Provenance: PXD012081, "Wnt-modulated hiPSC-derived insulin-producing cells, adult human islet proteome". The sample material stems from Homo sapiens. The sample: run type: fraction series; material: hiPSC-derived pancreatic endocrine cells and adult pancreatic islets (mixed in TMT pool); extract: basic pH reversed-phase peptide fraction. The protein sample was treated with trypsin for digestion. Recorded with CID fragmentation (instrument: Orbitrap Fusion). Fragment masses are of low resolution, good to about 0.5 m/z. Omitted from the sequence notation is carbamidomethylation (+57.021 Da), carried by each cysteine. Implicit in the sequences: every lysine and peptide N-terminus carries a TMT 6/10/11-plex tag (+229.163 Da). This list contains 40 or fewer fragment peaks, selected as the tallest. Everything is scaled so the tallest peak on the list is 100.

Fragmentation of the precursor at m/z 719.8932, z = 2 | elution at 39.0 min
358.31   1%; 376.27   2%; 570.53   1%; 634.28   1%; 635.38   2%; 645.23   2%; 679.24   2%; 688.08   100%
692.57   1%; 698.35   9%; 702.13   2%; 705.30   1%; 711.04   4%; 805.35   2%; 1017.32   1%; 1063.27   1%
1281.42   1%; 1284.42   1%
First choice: QM(ox)EGICVK [highly likely]
Modified residues: oxidation on M2; Molecular formula: C55[13C]8H109N13[15N]2O18S2; Theoretical neutral mass: 1437.7726 Da; Precursor error: -0.5 ppm; From protein: Protein disulfide isomerase CRELD1 (CRELD1, Q96HD1); Protein positions: 338-345; Species: Homo sapiens
Ions assigned:
376.27 → y1+
634.28 → b3+
635.38 → y3+
711.04 → p-H2O++
805.35 → y5+